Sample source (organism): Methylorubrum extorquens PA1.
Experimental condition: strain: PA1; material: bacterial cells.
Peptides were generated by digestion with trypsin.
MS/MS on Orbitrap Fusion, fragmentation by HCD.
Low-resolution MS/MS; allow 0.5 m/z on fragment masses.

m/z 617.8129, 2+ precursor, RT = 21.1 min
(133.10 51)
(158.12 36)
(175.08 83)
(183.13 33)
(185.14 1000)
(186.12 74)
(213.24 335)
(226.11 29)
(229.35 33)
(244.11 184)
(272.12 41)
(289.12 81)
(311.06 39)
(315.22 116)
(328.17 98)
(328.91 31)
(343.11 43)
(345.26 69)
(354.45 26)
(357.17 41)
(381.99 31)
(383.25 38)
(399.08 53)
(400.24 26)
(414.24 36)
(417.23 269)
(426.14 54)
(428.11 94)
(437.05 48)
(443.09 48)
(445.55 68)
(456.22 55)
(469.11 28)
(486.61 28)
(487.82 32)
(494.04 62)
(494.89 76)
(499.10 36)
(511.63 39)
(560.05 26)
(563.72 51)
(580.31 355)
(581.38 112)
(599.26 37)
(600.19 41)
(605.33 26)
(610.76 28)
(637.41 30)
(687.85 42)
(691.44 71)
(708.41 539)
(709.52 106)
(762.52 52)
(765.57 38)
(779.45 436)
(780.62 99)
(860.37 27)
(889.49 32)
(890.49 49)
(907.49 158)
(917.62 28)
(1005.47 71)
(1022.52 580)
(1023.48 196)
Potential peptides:
- VIDQAQYQNR, 0.99
Modifications: none
Mass error: +0.8 ppm
Share of listed intensity explained: 71%
Bond coverage: 8 of 9
Neutral mass: 1233.611 Da
Peaks accounted for:
158.12  y(1)-NH3+
175.08  y(1)+
185.14  a(2)+
213.24  b(2)+
272.12  y(2)-NH3+
289.12  y(2)+
328.17  b(3)+
417.23  y(3)+
456.22  b(4)+
580.31  y(4)+
581.38  y(4)+ 13C
637.41  b(6)-H2O+
691.44  y(5)-NH3+
708.41  y(5)+
709.52  y(5)+ 13C
779.45  y(6)+
780.62  y(6)+ 13C
889.49  y(7)-H2O+
890.49  y(7)-NH3+
907.49  y(7)+
1005.47  y(8)-NH3+
1022.52  y(8)+
1023.48  y(8)+ 13C